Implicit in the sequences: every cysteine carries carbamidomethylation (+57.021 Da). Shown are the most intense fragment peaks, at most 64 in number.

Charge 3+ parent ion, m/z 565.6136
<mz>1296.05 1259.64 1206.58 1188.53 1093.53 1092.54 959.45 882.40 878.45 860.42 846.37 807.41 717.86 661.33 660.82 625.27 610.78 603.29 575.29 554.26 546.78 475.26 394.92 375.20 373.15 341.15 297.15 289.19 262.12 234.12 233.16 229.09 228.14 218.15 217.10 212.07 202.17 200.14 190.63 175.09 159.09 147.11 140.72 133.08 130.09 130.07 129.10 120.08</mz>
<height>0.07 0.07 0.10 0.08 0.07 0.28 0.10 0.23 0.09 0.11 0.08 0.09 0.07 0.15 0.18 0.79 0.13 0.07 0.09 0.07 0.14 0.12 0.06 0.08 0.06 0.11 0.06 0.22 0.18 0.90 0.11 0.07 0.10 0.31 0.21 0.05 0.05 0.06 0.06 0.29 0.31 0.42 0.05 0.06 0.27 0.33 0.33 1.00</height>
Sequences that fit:
1. NFINNPLAQADWAAK with a sodium ion in place of a proton (+21.982 Da); the site is not settled, high, 90%
From protein: Myosin-9 (Myh9, A0A8J8XU90) | Position in protein: 15-29 | Measured neutral mass: 1693.819 Da
Peak annotations:
mz,ion
120.08,F immonium
234.12,a2
147.11,y1
129.10,y1-H2O
218.15,y2
159.09,W immonium
1092.54,y10
130.09,y1-NH3
882.40,y8
289.19,y3
660.82,y12++
262.12,b2
546.78,y10++
475.26,y4
1206.58,y11
228.14,internal IN
575.29,a5
375.20,b3
229.09,internal NN
603.29,b5
200.14,y2-H2O

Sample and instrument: Organism of origin: Rattus norvegicus. Sample conditions: material: bone marrow mesenchymal stem cells (lysate); pull-down: anti-IPO7 antibody; extract: immunoprecipitate. Proteins were proteolysed with trypsin. Data were collected on Q Exactive. Charge deconvolution was applied to those fragments whose charge was readable.